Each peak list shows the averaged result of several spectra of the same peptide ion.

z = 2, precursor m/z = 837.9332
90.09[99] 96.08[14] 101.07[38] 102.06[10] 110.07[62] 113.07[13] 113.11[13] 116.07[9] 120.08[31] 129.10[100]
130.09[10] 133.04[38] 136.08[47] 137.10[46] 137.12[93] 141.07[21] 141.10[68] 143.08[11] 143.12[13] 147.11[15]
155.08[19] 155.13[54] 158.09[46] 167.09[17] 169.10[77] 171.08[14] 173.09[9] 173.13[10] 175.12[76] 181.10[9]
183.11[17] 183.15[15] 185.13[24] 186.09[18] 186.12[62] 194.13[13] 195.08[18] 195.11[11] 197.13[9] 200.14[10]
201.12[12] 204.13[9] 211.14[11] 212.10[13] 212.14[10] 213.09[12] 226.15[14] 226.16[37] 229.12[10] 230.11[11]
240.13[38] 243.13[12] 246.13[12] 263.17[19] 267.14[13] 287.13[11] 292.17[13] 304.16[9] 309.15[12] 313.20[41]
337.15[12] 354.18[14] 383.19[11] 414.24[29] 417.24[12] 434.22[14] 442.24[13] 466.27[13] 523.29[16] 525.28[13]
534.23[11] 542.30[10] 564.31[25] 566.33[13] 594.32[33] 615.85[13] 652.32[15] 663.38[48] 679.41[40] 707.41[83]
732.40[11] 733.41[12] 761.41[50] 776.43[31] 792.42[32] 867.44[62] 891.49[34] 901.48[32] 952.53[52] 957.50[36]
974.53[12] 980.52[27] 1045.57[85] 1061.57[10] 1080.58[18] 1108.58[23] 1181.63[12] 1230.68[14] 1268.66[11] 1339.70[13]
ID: LR[Carbamidomethyl]GE[Carbamidomethyl]GAIC[Carbamidomethyl]LQT[Carbamidomethyl]SAK
Estimated confidence: low
Fragment annotation:
  147.11 y1+
  129.10 y1-H2O+
  130.09 y1-NH3+
  200.14 y2-H2O+
  201.12 y2-NH3+
  101.07 imm(Q)
  133.04 imm(C(cam))

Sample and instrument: This one is from Escherichia coli. Fragmented by HCD.